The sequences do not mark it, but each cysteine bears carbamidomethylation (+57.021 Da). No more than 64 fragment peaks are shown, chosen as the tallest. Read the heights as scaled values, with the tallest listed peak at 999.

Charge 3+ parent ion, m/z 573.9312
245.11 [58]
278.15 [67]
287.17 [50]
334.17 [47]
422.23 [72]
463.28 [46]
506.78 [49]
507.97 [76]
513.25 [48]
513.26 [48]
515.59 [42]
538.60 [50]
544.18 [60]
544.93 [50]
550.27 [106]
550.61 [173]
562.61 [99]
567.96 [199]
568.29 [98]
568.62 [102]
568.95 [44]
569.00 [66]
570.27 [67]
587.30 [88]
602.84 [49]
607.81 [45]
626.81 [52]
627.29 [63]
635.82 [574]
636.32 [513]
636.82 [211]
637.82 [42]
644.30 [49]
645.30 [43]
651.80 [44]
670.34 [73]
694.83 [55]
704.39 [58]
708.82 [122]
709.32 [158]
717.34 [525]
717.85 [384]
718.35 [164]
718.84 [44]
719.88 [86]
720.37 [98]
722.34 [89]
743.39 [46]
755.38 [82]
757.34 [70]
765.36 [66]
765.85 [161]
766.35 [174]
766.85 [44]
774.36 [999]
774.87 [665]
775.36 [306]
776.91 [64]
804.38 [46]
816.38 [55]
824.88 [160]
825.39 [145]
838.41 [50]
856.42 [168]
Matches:
1) ATNYGEDLTKNHDEL: 0.99
Monoisotopic mass: 1718.7748 Da | Precursor mass error: -1.7 ppm | Intensity explained: 35% | Backbone bonds with an ion: 8 of 14 | Species: Homo sapiens | Peptide ends: one end was not made by the enzyme | Order not shown by the fragments: G5-L8, H12-L15
Interpreted peaks: y4 at 513.25; y5 at 627.29; y6 at 755.38; y7 at 856.42; y11^2 at 635.82; y12^2 at 717.34; y13^2 at 774.36; y14^2 at 824.88; y14^3 at 550.61; b3 at 287.17; parent-H2O^3 at 567.96

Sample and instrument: Organism(s): Homo sapiens. Conditions of this sample: material: neural retina; clinical group: healthy (no visual impairment). Cleaved with chymotrypsin. The peptides were measured on timsTOF Pro 2. MS2 resolution: low (0.5 m/z tolerance).